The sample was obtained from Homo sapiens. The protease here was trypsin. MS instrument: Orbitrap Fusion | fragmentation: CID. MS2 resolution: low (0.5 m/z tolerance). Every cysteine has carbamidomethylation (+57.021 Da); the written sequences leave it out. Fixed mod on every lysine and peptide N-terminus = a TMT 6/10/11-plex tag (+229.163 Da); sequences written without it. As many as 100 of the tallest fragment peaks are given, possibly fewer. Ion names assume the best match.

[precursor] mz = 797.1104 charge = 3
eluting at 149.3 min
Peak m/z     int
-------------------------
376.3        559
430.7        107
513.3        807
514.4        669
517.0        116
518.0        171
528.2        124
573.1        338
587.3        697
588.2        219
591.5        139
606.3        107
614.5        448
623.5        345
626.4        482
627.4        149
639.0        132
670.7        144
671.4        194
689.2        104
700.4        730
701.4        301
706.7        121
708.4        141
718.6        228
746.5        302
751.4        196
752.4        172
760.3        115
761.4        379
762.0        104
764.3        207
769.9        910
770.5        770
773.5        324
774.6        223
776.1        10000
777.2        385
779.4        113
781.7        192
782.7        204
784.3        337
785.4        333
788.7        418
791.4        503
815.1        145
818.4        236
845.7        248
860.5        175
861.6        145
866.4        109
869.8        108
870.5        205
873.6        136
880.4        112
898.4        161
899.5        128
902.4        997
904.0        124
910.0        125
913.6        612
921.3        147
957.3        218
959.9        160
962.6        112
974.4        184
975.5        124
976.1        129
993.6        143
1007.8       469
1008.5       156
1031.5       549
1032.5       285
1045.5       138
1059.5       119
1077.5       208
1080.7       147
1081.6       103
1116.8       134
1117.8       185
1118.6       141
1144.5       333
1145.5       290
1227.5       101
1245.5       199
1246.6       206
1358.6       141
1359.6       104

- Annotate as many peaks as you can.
  y1 +K (376.3); y2 +H (513.3); y3 +L (626.4); y4 +F (773.5); y7 +GNS (1031.5); y11(2+) (746.5); y14(2+) +LPT (902.4); b3 +IED (587.3); b4 +L (700.4); a6 (870.5); b3 iso1 (588.2); y3 iso1 (627.4); b4 iso1 (701.4); y7 iso1 (1032.5)

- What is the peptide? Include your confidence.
  1. IEDLPTM[Oxidation]VTLGNSFLHK [very high]